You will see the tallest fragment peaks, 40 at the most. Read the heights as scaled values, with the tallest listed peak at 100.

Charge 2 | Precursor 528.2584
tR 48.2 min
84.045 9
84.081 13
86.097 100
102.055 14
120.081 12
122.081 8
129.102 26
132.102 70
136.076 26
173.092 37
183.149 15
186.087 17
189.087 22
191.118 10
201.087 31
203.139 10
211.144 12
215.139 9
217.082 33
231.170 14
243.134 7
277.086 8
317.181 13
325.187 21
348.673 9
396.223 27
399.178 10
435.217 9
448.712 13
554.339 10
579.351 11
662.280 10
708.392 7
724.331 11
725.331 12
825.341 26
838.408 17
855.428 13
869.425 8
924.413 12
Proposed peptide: AEM(ox)EGKYVI
Assignment confidence: confident
Chemical formula: C46H74N10O16S
Error: +1.7 ppm
Backbone bonds with an ion: 6 of 8
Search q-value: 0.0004
Organism: Homo sapiens
Stretches of unproven order: A1-E2, G5-K6
Ion assignments: 86.097 imm L/I, 132.102 y1, 173.092 a2, 201.087 b2, 136.076 imm Y, 825.341 b7, 838.408 y7-NH3, 102.055 imm E, 231.170 y2, 84.081 imm K-NH3, 855.428 y7, 924.413 b8, 579.351 y5, 662.280 b6, 84.045 imm E-H2O, 277.086 internal EM(ox), 708.392 y6

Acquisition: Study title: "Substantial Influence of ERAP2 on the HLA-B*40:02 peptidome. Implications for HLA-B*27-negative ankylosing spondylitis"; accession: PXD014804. Taxonomy: Homo sapiens. Recorded for this sample: strain: HMy2.C1R transfected with HLA-B*40:02; material: B lymphoblastoid cells; extract: HLA class I-bound peptides (W6/32 immunoaffinity, acid elution). No protease digestion was performed before the peptides were measured. MS/MS on Q Exactive, fragmentation by HCD.